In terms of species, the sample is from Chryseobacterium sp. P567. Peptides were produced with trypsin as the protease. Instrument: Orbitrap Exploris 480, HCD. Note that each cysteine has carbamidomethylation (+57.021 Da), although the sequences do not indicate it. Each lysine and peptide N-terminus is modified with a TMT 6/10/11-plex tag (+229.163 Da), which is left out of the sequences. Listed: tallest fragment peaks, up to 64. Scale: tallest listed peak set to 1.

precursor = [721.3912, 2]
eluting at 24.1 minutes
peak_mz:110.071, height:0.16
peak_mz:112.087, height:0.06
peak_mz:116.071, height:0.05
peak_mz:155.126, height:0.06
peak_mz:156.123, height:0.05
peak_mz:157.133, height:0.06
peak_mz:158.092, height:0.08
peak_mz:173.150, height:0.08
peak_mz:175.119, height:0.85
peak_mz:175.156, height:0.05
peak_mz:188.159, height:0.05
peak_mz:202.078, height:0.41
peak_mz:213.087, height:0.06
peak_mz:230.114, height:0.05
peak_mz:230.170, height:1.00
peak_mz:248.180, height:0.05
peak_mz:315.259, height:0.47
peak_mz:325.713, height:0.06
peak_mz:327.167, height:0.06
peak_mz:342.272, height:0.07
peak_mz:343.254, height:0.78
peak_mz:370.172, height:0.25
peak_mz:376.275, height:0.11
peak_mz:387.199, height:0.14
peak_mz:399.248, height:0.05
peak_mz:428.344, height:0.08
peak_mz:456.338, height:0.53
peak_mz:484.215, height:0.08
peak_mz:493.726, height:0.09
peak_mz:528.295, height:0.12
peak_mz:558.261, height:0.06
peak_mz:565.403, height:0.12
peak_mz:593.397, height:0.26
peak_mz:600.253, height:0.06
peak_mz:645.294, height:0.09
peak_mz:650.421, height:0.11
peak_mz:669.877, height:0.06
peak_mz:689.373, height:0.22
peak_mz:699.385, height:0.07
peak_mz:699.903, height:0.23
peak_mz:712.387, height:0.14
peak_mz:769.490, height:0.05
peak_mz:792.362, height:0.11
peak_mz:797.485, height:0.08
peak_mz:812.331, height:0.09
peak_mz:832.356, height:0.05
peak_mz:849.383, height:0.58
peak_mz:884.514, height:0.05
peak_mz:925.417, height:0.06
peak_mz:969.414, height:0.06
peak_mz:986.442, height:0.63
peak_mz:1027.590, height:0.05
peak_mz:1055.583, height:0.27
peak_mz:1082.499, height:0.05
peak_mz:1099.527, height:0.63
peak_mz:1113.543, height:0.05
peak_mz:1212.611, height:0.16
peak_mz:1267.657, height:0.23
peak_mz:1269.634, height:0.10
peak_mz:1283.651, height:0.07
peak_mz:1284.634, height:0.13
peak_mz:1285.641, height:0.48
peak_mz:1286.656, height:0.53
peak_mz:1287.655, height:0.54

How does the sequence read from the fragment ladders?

In neutral form, the 2+ precursor at m/z 721.3912 has a mass of 1440.768 Da.

Reading the y ions from the C-terminus, with water plus a proton (19.018) as the start:
y1 175.119: +156.101 = R
y3 387.199: +212.080 = perhaps D + P (order unknown)
y5 558.261: +171.062 = perhaps G + N (order unknown)
y6 645.294: +87.033 = S
y7 792.362: +147.068 = F
y8 849.383: +57.021 = G
y9 986.442: +137.059 = H
y10 1099.527: +113.085 = L/I
From the last y ion up to MH+: 342.25 = L/I with the terminal +229.16

Reading the b ions from the N-terminus, with a proton (1.007) as the start:
b1 343.254: +342.247 = L/I with the terminal +229.16
b2 456.338: +113.084 = L/I
b3 593.397: +137.059 = H
b4 650.421: +57.024 = G
b5 797.485: +147.064 = F
b6 884.514: +87.029 = S
b8 1055.583: +171.069 = perhaps G + N (order unknown)
b10 1267.657: +212.074 = perhaps D + P (order unknown)
From: last b ion; to: whole peptide (MH+ - H2O); difference: 156.11 = R

The steps fix LLHGFS[gap 171.069][gap 212.074]R, where a mass stands for residues that they leave open. Any L could be I.

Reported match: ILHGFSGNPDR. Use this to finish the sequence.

171.069 Da is GN, whose residues add up to 171.064.
212.074 Da is PD, whose residues add up to 212.080.
The whole peptide comes to 1440.768 Da, against 1440.768 measured.

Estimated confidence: very strong, 99%
Ion assignments:
| m/z | ion |
|---|---|
| 230.170 | cleaved tag |
| 175.119 | y1 |
| 343.254 | b1 |
| 1099.527 | y10 |
| 986.442 | y9 |
| 849.383 | y8 |
| 456.338 | b2 |
| 315.259 | a1 |
| 1055.583 | b8 |
| 593.397 | b3 |
| 370.172 | y3-NH3 |
| 1267.657 | b10 |
| 110.071 | H immonium |
| 712.387 | precursor-H2O^2 |
| 387.199 | y3 |
| 528.295 | b8^2 |
| 565.403 | a3 |
| 650.421 | b4 |
| 792.362 | y7 |
| 645.294 | y6 |
| 493.726 | y9^2 |
| 428.344 | a2 |
| 484.215 | y4-NH3 |
| 797.485 | b5 |
| 158.092 | y1-NH3 |
| 969.414 | y9-NH3 |
| 558.261 | y5 |
| 112.087 | R-NH3 immonium |
| 213.087 | int PD |
| 769.490 | a5 |
| 1027.590 | a8 |
| 399.248 | b5^2 |
| 884.514 | b6 |
| 832.356 | y8-NH3 |
| 1082.499 | y10-NH3 |